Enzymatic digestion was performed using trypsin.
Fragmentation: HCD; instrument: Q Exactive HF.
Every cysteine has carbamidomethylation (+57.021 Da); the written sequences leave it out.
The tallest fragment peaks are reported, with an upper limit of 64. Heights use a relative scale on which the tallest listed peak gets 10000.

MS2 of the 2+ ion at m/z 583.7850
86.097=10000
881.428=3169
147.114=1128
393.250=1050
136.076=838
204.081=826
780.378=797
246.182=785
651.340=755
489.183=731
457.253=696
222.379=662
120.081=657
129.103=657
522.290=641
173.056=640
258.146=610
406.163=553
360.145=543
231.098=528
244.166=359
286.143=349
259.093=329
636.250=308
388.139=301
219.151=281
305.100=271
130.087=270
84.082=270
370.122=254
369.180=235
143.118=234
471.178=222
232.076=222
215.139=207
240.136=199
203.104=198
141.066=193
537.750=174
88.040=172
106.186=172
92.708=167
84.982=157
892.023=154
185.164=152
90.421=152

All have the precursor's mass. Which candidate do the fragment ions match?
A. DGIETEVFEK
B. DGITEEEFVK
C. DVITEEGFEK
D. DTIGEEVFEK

DGITEEEFVK, labeled B. Matched b and y fragment ions: 6 for A, 9 for B, 1 for C and 4 for D.

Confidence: secure, 99%
Annotated peaks:
imm L/I	86.097
y7	881.428
y1	147.114
y3	393.250
y6	780.378
y2	246.182
y5	651.340
int TEEE	489.183
imm F	120.081
y1-H2O	129.103
y4	522.290
b2	173.056
a3	258.146
int EEF	406.163
int TE	231.098
b3	286.143
int EE	259.093
y1-NH3	130.087
imm K-NH3	84.082
b4-H2O	369.180
int IT	215.139
int TE-CO	203.104
a1	88.040